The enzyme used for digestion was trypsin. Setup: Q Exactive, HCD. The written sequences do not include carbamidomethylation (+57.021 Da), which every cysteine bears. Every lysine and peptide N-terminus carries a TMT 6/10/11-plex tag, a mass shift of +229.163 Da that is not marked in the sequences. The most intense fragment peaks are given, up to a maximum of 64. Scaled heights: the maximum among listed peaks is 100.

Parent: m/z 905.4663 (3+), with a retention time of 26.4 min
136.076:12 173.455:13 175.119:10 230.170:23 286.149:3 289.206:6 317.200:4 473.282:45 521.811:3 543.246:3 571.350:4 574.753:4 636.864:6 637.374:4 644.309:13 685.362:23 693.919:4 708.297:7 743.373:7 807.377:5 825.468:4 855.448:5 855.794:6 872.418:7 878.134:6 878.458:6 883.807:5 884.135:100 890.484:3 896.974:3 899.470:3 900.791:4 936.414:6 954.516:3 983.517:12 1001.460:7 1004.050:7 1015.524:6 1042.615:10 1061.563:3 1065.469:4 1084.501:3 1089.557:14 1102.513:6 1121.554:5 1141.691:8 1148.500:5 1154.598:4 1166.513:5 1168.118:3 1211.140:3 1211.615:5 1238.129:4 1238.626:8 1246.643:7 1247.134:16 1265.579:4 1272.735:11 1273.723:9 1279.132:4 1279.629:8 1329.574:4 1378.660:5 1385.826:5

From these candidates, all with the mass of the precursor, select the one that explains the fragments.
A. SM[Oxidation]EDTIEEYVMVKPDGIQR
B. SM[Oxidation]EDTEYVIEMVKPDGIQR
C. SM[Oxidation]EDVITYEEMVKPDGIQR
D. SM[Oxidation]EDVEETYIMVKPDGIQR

Final answer: D, SM[Oxidation]EDVEETYIMVKPDGIQR.

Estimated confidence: very strong
What each peak is:
- 175.119: y1
- 473.282: y4
- 685.362: y6
- 1042.615: y7
- 521.811: y7^2+
- 1141.691: y8
- 571.350: y8^2+
- 1272.735: y9
- 636.864: y9^2+
- 1385.826: y10
- 825.468: y12^2+
- 954.516: y14^2+
- 1004.050: y15^2+
- 1061.563: y16^2+
- 317.200: b1
- 708.297: b4
- 807.377: b5
- 936.414: b6
- 1065.469: b7
- 1166.513: b8
- 1329.574: b9
- 1015.524: b13^2+
- 1121.554: b15^2+
- 286.149: y2-17
- 644.309: b4-64
- 872.418: b6-64
- 1001.460: b7-64
- 1102.513: b8-64
- 1148.500: b8-18
- 1265.579: b9-64
- 1378.660: b10-64
- 289.206: a1
- 884.135: prec-64^3+
- 899.470: prec-18^3+
- 136.076: Y immonium
- 230.170: cleaved tag